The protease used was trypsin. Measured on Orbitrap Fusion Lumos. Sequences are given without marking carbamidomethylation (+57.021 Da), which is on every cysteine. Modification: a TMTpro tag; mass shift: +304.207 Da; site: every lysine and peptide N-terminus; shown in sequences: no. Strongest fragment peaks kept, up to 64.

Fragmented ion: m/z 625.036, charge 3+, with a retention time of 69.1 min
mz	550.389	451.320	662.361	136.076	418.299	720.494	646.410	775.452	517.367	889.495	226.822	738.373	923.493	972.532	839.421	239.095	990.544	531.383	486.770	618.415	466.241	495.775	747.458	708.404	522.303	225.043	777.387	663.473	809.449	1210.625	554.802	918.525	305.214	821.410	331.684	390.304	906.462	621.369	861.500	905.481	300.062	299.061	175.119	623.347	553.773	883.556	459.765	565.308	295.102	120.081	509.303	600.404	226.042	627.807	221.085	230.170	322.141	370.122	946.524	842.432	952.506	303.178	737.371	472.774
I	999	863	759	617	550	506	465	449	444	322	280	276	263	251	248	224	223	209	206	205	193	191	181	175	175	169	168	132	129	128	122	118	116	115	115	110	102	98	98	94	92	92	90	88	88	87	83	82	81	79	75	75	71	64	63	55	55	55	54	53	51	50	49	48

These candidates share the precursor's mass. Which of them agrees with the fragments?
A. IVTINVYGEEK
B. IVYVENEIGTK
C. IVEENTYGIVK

C = IVEENTYGIVK. Matches (b and y ions) = 4 for A, 3 for B and 12 for C.

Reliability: high, 99%
Assigned peaks:
451.320 y1
550.389 y2
663.473 y3
720.494 y4
883.556 y5
418.299 b1
517.367 b2
646.410 b3
775.452 b4
889.495 b5
990.544 b6
1210.625 b8
972.532 b6-H2O
390.304 a1
618.415 a3
747.458 a4
861.500 a5
322.141 int TYG
136.076 imm(Y)
305.214 tag ion
Probably co-isolated: GFGGDTLNTSVYIAR (3+), giving y1 175.119, b2 509.303, y4 522.303, y5 621.369, b4 623.347, y6 708.404, b5 738.373, y7 809.449, b6 839.421, y8 923.493, b7 952.506